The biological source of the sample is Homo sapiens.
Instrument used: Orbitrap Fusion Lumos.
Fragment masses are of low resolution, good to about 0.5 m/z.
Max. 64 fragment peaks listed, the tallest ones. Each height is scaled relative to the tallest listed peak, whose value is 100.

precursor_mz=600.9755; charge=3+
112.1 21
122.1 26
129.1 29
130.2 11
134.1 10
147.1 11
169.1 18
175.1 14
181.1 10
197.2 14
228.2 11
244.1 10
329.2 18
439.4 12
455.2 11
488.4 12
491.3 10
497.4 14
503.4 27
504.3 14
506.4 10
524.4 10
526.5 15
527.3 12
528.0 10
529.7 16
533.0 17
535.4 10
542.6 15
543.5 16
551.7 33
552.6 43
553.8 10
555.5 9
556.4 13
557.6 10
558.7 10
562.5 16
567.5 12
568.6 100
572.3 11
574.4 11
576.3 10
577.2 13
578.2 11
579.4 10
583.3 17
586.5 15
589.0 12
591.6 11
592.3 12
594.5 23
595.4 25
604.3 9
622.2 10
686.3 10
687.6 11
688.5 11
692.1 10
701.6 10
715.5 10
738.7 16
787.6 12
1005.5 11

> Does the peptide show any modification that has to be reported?
Yes. Modification entry: phosphorylation on S15.

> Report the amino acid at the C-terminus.
Arginine, R.

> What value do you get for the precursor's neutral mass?
1799.905 Da, which is the difference m/z − 1.00728 multiplied by 3.

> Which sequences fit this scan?
1) ARPPTAPGTSGALKS(ph)PGR, probability 0.98

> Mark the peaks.
568.6: precursor-H3PO4³⁺
594.5: b_6
329.2: y_3
533.0: b_12²⁺
497.4: b_11²⁺
175.1: y_1
527.3: y_10²⁺
787.6: y_16²⁺
228.2: b_2
576.3: b_6-H2O
555.5: y_12-H3PO4²⁺ or y_11²⁺
604.3: y_12²⁺